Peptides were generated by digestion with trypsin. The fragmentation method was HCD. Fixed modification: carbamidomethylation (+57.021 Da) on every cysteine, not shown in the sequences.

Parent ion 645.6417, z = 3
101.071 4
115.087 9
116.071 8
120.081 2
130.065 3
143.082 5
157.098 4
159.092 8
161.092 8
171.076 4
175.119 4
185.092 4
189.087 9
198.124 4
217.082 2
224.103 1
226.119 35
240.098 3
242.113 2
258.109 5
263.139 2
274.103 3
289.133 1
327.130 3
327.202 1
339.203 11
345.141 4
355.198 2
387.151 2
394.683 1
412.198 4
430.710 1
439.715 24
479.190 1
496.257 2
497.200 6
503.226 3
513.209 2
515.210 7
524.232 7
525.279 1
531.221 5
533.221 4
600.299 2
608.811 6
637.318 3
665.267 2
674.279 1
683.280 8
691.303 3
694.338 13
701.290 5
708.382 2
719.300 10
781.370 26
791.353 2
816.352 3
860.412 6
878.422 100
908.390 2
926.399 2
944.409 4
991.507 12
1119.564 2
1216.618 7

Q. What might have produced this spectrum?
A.
1. STSEGAWPQLPSGLSMMR | 99%

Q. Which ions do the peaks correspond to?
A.
y_1 175.119
y_4 524.232
y_5 637.318
y_6 694.338
y_7 781.370
y_8 878.422
y_8^2 439.715
y_9 991.507
y_9^2 496.257
y_10 1119.564
y_11 1216.618
y_11^2 608.811
b_2 189.087
b_6 533.221
b_7 719.300
b_8 816.352
b_9 944.409
y_2-NH3 289.133
y_8-H2O 860.412
y_8-H2O^2 430.710
y_11-NH3^2 600.299
b_2-H2O 171.076
b_3-H2O 258.109
b_4-H2O 387.151
b_6-H2O 515.210
b_7-H2O 701.290
b_9-H2O 926.399
a_2 161.092
a_7 691.303
internal PS-CO 157.098
internal PS 185.092
internal PQ-CO 198.124
internal SE 217.082
internal PSG-H2O 224.103
internal PQ 226.119
internal PSG 242.113
internal SEG 274.103
internal PQL 339.203
internal SEGA 345.141
internal LPSG 355.198
internal WPQ 412.198
internal WPQL 525.279
imm(Q) 101.071
imm(W) 159.092

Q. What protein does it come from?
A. Gasdermin-D (GSDMD, P57764), residues 250 to 267.

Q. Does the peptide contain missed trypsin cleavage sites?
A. No missed cleavages.